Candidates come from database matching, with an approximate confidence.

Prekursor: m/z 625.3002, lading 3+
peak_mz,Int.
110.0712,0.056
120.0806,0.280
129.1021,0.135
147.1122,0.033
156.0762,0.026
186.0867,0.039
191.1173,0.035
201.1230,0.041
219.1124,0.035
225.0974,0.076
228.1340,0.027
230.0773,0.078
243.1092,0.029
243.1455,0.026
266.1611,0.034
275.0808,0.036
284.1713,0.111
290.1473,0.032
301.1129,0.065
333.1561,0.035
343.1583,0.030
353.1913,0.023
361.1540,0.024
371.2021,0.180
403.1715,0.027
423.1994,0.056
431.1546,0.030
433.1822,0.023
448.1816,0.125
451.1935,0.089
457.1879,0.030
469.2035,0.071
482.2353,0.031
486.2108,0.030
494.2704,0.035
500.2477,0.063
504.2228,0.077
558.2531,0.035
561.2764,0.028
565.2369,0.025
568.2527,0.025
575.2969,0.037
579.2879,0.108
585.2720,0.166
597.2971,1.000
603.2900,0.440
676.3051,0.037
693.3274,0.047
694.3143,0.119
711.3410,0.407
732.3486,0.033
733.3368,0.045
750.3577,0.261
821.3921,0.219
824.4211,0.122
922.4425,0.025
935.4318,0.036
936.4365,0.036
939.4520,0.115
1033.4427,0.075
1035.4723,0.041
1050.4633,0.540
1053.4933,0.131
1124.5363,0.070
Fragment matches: 147.1122 = y1, 284.1713 = y2, 371.2021 = y3, 500.2477 = y4, 597.2971 = y5, 711.3410 = y6, 824.4211 = y7, 939.4520 = y8, 1053.4933 = y9, 1124.5363 = y10, 243.1455 = b2, 403.1715 = b3, 504.2228 = b4, 603.2900 = b5, 750.3577 = b6, 821.3921 = b7, 935.4318 = b8, 1050.4633 = b9, 129.1021 = y1-H2O, 266.1611 = y2-H2O, 353.1913 = y3-H2O, 482.2353 = y4-H2O, 579.2879 = y5-H2O, 290.1473 = y5-H2O²⁺, 693.3274 = y6-H2O, 694.3143 = y6-NH3, 1035.4723 = y9-H2O, 486.2108 = b4-H2O, 585.2720 = b5-H2O, 732.3486 = b6-H2O, 733.3368 = b6-NH3, 1033.4427 = b9-NH3, 575.2969 = a5, 186.0867 = internal-AN, 191.1173 = internal-FA-CO, 201.1230 = internal-TV, 219.1124 = internal-FA, 225.0974 = internal-SH, 228.1340 = internal-LN, 230.0773 = internal-ND, 275.0808 = internal-NC[Carbamidomethyl], 301.1129 = internal-AND, 333.1561 = internal-FAN, 343.1583 = internal-NDL, 361.1540 = internal-C[Carbamidomethyl]TV, 448.1816 = internal-FAND, 451.1935 = internal-PESH, 110.0712 = imm(H), 120.0806 = imm(F), 936.4365 = b8 iso1
Peptide: KNC[Carbamidomethyl]TVFANDLNPESHK
P(correct): 99%
Monoisotopic mass: 1872.8788 Da
Precursor neutral mass: 1872.879 Da
Order taken from the database: K1-N2

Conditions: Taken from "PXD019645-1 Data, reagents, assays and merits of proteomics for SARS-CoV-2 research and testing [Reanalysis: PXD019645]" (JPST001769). The proteins underwent trypsin digestion. Acquired on Orbitrap Fusion Lumos.